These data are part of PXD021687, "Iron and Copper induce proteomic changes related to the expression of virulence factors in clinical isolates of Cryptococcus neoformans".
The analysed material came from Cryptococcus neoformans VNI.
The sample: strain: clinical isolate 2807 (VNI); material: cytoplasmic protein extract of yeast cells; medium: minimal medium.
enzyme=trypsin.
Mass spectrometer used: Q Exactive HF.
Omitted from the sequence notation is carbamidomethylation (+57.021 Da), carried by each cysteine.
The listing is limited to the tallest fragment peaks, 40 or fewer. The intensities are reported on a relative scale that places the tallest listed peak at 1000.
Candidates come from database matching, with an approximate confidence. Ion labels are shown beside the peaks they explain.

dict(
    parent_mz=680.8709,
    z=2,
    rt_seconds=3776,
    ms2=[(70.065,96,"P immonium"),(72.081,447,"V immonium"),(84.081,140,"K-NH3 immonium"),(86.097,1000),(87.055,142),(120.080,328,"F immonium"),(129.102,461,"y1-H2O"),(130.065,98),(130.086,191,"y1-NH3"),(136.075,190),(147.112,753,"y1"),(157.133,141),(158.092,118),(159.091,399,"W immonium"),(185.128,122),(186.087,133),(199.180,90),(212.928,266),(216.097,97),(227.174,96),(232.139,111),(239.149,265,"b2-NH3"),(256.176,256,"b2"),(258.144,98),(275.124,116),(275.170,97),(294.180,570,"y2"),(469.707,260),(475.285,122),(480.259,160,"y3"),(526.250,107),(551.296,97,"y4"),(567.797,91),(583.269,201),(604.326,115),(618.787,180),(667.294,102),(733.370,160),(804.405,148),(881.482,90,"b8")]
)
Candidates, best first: {"VRPEQTVAWFK": "firm"}
Modified residues: none
Elemental formula: C64H97N17O16
Calculated mass: 1359.7299 Da
Precursor mass error: -2.0 ppm
Explained intensity: 49%
Bond coverage: 5 of 10
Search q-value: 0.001
Measured neutral mass: 1359.727 Da
Residues the ladder does not order: V1-R2, P3-V7